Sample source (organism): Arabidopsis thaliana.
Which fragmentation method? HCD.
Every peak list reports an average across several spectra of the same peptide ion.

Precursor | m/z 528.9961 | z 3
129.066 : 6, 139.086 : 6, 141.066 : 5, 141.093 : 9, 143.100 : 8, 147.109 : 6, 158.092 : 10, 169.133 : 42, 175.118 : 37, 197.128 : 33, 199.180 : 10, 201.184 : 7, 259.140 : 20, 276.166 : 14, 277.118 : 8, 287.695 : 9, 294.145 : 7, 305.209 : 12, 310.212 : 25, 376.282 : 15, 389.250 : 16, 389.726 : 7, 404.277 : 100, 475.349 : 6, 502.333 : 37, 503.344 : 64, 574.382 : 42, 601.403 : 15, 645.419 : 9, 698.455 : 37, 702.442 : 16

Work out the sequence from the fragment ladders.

The precursor m/z of 528.9961 at charge 3+ translates to a neutral mass of 1583.966 Da.

y series, read from the C-terminus, starting from water plus a proton (19.018):
y1 175.118: +156.100 = R
y2 276.166: +101.048 = T
y3 389.250: +113.084 = L/I
y4 502.333: +113.083 = L/I
y5 601.403: +99.070 = V
y6 698.455: +97.052 = P
Spacing between the final y ion and MH+: 886.52 = an unassigned stretch

b series, reading in from the N-terminus, initial value a proton (1.007):
b1 404.277: +403.270 = V with the terminal +304.21
b2 503.344: +99.067 = V
b3 574.382: +71.038 = A
b4 645.419: +71.037 = A
b5 702.442: +57.023 = G

Between the cleavages of b 702.442 and y 698.455, by the precursor mass: 185.08 = tentatively A + N, or G + Q, order unknown

Reading, N- to C-terminus: [iTRAQ8plex]-VVAAG[gap 185.08]PVLLTR (unresolved stretches are given as masses). Leu and Ile weigh the same, so both are written L.

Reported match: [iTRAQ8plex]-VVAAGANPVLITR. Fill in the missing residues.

185.08 = AN (calculated 185.080)
The whole peptide comes to 1583.967 Da, against 1583.966 measured.

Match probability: 99%
Peak labels: 175.118 y1 +R | 276.166 y2 +T | 389.250 y3 +I | 502.333 y4 +L | 601.403 y5 +V | 698.455 y6 +P | 404.277 b1 +[iTRAQ8plex]-V | 503.344 b2 +V | 574.382 b3 +A | 645.419 b4 +A | 702.442 b5 +G | 158.092 y1-NH3 | 259.140 y2-NH3 | 376.282 a1 | 475.349 a2 | 129.066 AG internal | 169.133 PV-CO internal | 197.128 PV internal | 310.212 PVL internal | 305.209 cleaved tag